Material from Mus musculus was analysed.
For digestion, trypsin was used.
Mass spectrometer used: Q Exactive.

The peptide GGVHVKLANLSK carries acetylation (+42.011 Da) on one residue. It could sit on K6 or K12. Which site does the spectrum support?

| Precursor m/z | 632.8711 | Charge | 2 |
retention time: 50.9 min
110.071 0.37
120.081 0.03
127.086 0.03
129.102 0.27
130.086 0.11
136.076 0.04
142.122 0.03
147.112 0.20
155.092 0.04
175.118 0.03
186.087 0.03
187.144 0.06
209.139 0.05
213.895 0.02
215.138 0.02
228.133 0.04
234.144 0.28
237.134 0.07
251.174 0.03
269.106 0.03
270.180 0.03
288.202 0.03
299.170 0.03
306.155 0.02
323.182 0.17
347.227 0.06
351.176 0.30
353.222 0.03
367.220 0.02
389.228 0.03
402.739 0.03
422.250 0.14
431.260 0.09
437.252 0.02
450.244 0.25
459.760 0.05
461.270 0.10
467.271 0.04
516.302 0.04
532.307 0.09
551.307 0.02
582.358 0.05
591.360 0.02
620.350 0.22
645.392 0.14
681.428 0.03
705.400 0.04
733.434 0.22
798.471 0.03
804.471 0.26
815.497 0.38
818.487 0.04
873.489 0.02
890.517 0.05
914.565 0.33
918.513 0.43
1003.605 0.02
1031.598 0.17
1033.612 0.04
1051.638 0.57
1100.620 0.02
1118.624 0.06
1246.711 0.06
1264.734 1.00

Checked against y2 at 234.144, b8 at 804.471 and b9 at 918.513: K6 fits, no fit for K12. The site is K6: GGVHVK[+42.0106]LANLSK.

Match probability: 99%
Labelled peaks: 110.07 (imm H), 129.10 (y1-H2O), 130.09 (y1-NH3), 147.11 (y1), 186.09 (internal-AN), 209.14 (internal-VH-CO), 228.13 (internal-NL), 234.14 (y2), 237.13 (internal-VH), 270.18 (internal-VK[+42.0106]), 299.17 (internal-LAN), 323.18 (a4), 347.23 (y3), 351.18 (b4), 367.22 (b7++), 402.74 (b8++), 422.25 (a5), 450.24 (b5), 459.76 (b9++), 461.27 (y4), 516.30 (b10++), 532.31 (y5), 551.31 (b11-NH3++), 620.35 (b6), 645.39 (y6), 733.43 (b7), 798.47 (y7-NH3), 804.47 (b8), 815.50 (y7), 890.52 (a9), 914.57 (y8), 918.51 (b9), 1003.61 (a10), 1031.60 (b10), 1033.61 (y9-H2O), 1100.62 (b11-H2O), 1118.62 (b11), 1264.73 (precursor)